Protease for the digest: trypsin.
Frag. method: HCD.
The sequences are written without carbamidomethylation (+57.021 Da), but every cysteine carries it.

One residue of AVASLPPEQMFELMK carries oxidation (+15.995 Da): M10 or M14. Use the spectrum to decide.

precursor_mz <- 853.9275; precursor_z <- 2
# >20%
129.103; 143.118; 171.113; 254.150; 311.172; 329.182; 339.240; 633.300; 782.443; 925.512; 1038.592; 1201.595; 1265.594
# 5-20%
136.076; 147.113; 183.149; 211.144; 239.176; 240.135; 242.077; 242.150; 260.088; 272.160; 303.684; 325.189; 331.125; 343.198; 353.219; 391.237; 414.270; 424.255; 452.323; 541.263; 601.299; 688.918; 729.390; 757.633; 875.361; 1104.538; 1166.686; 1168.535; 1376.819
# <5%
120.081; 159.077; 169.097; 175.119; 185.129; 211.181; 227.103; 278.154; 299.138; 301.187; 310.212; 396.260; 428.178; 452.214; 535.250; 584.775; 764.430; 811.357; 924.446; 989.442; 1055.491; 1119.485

Evidence: y2 at 278.154 and y3 at 391.237. Fits M10. Does not fit M14. M10 bears the modification, and the peptide is AVASLPPEQM[+15.9949]FELMK.

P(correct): 99%
Fragment matches: 1201.60: y10-CH4SO; 1265.59: y10; 311.17: b4-H2O; 171.11: b2; 633.30: y10^2+; 129.10: y1-H2O; 254.15: internal ASL-H2O; 143.12: a2; 329.18: b4; 242.15: b3; 1168.54: y9; 147.11: y1; 601.30: y10-CH4SO^2+; 424.26: b5-H2O; 1104.54: y9-CH4SO; 391.24: y3; 272.16: internal ASL; 452.21: internal PPEQ; 120.08: imm(F); 301.19: a4; 584.78: y9^2+; 278.15: y2